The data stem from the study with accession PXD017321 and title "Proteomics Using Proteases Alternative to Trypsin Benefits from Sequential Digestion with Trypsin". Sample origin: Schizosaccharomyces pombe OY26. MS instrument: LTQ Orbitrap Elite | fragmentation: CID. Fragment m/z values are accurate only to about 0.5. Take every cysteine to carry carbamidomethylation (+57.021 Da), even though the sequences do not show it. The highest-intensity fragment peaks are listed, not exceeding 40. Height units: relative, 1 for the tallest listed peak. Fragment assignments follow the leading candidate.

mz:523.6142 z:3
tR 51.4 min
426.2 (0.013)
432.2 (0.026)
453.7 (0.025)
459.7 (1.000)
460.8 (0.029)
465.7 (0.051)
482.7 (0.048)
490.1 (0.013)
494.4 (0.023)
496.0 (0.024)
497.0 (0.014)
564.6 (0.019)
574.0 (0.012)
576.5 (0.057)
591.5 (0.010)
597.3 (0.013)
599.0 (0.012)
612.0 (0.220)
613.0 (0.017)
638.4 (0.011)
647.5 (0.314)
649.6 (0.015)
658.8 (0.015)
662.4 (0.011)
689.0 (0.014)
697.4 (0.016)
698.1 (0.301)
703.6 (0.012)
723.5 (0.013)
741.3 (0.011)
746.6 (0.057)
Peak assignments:
m/z 576.5: y10(2+)
m/z 612.0: y11(2+)
m/z 647.5: y12(2+)
m/z 432.2: y12(3+)
m/z 698.1: y13(2+)
m/z 465.7: y13(3+)
Best hit: SSTAASSSLKRTPLY (probable, 90%)
Modifications: none; Formula: C67H113N19O24; Calculated monoisotopic mass: 1567.8206 Da; Explained intensity: 40%; Cleavages seen: 4 of 14; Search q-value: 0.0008; Protein match: Probable aminomethyltransferase, mitochondrial (gcv1, O14110); Residues: 14-28; Taxon: Schizosaccharomyces pombe; Neutral mass: 1567.821 Da; Termini: one end was not made by the enzyme